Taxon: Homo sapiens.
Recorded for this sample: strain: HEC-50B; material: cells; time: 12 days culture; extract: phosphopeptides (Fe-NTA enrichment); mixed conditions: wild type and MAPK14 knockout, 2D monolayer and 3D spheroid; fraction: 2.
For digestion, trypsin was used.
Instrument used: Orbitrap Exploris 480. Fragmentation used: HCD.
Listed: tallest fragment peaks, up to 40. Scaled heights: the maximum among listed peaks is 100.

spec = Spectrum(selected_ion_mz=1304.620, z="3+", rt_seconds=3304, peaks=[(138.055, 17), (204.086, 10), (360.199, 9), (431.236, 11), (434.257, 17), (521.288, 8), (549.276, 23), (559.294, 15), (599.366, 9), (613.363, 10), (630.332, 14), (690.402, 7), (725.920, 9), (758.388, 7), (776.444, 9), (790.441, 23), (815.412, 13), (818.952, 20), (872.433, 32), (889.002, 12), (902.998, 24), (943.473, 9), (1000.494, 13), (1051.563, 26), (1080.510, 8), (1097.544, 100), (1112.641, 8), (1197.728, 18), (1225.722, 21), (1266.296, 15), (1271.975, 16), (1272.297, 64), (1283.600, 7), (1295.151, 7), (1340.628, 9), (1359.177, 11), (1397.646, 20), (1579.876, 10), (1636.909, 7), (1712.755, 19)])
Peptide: (tmtpro)-ESPRPLQLPGAEGPAIS(ph)DGEEGGGEPGAGGGAAGAAGAGR (0.99)
Modifications: a TMTpro tag on the N-terminus and phosphorylation on S17 | Chemical formula: C153[13C]7H257N48[15N]2O62P | Calculated monoisotopic mass: 3910.8408 Da | Source protein: La-related protein 1 (LARP1, Q6PKG0) | Residues: 74-113 | Organism: Homo sapiens | Neutral mass: 3910.838 Da | Stretches of unproven order: P3-Q7, P9-G10, P14-A15, I16-D18, G19-E21, G24-E25, G31-A32, G34-A35, G37-R40
Fragment matches:
ion	m/z
y4	360.199
y5	431.236
y7	559.294
y8	630.332
y10	758.388
y11	815.412
y12	872.433
y13	943.473
y14	1000.494
y15	1097.544
y15^2	549.276
y17	1283.600
y18	1340.628
y19	1397.646
y22	1712.755
b1	434.257
b2	521.288
b7	1112.641
b8	1225.722
b8^2	613.363
b10^2	690.402
b11^2	725.920
b12	1579.876
b12^2	790.441
b13	1636.909
b13^2	818.952
b15^2	902.998
y15-17	1080.510
b18-98^2	1051.563
b25-98^2	1359.177
a8	1197.728